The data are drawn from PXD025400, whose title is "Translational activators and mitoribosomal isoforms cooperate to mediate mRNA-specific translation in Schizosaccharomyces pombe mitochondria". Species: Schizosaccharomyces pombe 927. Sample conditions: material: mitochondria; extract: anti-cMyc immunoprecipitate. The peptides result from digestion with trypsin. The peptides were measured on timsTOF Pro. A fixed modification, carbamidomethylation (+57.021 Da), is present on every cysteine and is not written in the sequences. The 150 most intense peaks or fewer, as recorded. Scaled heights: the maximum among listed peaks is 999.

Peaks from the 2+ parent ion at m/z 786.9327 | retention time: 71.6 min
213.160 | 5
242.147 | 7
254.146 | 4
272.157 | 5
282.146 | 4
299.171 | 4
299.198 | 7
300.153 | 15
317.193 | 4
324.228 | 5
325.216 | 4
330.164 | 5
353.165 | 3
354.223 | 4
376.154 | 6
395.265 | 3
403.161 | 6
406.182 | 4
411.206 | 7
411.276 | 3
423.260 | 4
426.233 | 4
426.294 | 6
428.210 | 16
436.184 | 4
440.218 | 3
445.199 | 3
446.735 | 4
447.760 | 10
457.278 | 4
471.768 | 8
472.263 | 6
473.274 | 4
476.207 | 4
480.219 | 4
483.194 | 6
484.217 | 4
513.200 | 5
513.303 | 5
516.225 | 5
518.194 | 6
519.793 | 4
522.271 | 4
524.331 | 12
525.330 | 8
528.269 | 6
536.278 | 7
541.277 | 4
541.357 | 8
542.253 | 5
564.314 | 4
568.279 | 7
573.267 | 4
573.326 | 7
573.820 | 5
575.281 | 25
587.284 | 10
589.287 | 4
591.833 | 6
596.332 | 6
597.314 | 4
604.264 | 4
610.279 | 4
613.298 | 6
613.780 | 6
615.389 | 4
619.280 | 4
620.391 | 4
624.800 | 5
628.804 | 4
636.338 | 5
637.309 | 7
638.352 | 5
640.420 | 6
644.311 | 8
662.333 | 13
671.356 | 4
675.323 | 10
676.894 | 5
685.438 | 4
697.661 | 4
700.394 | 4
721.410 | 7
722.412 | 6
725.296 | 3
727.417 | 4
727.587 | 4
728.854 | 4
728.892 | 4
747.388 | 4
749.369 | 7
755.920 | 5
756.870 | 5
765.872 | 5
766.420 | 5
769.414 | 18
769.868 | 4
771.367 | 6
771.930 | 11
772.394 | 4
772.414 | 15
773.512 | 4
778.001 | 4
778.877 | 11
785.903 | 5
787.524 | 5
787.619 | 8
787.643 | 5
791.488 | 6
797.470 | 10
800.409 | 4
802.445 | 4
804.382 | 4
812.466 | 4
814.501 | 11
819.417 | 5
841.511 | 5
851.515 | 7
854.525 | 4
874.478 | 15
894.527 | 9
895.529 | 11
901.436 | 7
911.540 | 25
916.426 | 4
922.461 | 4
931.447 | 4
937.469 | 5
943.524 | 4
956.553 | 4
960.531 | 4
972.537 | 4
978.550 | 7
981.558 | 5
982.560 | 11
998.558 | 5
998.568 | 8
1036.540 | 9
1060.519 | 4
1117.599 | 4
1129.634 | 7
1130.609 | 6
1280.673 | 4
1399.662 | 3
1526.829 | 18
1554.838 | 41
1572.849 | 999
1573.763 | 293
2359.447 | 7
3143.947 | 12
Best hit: [+42.0106]-SGIQFSPSSVPLRR
How sure: 0.90
Could also be: none in contention
Modifications: acetylation on the N-terminus; Formula: C69H113N21O21; Error: +5.6 ppm; Intensity explained: 54%; Bonds covered: 7 of 13; Protein: DNA-directed RNA polymerase II subunit rpb1 (rpb1, P36594); Position in protein: 2-15
Annotation: 1572.849 = parent | 575.281 = b(5) | 911.540 = y(8) | 428.210 = b(4) | 300.153 = b(3) | 524.331 = y(4)-NH3 | 814.501 = y(7) | 797.470 = y(7)-NH3 | 447.760 = y(8)-NH3++ | 894.527 = y(8)-NH3 | 525.330 = y(4)-NH3 isotope | 541.357 = y(4) | 998.568 = y(9) | 644.311 = b(6)-H2O | 573.326 = y(10)++ | 426.294 = y(3)-H2O | 640.420 = y(5) | 981.558 = y(9)-NH3 | 272.157 = a(3) | 564.314 = y(10)-H2O++ | 282.146 = b(3)-H2O